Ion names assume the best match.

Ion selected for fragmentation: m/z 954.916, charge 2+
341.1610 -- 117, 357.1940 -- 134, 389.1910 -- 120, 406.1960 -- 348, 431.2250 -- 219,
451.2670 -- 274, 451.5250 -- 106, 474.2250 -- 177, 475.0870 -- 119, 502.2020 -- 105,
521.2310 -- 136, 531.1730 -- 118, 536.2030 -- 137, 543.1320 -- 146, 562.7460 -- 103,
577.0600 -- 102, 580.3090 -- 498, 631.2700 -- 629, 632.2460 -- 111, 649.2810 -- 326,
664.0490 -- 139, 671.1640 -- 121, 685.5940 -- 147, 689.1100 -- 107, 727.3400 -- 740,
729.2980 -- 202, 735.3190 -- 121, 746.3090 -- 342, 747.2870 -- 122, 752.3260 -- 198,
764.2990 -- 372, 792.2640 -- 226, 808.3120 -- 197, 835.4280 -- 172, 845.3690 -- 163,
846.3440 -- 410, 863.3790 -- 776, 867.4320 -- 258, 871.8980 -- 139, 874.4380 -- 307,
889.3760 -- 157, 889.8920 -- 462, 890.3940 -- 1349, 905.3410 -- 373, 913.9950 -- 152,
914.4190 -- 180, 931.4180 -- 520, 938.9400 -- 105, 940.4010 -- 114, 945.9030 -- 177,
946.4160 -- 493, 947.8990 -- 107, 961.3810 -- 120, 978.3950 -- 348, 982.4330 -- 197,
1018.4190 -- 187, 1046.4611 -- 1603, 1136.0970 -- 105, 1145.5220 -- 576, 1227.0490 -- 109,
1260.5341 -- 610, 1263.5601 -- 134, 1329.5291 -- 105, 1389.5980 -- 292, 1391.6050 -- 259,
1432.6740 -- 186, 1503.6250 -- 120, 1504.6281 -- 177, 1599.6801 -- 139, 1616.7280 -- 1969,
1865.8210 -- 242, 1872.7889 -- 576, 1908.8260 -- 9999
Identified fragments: p (1908.83); y13 (1616.73); y8 (1046.46); y14^2 (890.39); b7 (863.38); y5 (727.34); b5-18 (631.27); y10 (1260.53); y9 (1145.52); y7 (931.42); y4 (580.31); p-17^2 (946.42); b7-17 (846.34); b6 (764.30); b3 (406.20); b8 (978.40); b6-18 (746.31); b5 (649.28); y11 (1389.60); y3 (451.27); y7-64 (867.43); y12^2 (752.33); b9-17 (1018.42); y7-17 (914.42); p-18^2 (945.90); y12+i (1504.63); b7-18 (845.37); y13-17 (1599.68); b6-17 (747.29); b8-17 (961.38); y12 (1503.63); b5-17 (632.25); b11 (1329.53)
Candidates:
  EYLNEDVN[Deamidated]GFM[Oxidation]EYLR, probability 99%
Molecular formula: C84H121N19O30S | Theoretical neutral mass: 1907.8247 Da | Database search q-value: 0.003 | Protein: Zinc finger CCHC domain-containing protein 9 (ZCCHC9, Q8N567) | Species: Homo sapiens | Precursor neutral mass: 1907.817 Da | Order taken from the database: G9-F10, Y13-R15

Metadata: Organisms in this study: Caenorhabditis elegans and Homo sapiens. Acetone-precipitated or gel-excised proteins, reduced/alkylated, trypsin or Lys-C digested, ZipTip C18 cleanup; nanoElute C18 Aurora column, 30 min gradient, timsTOF Pro DDA top 10. The sample: strain: Flp-In T-REx 293 (HEK293-derived). The digesting enzyme was trypsin. Note that the instrument was timsTOF Pro.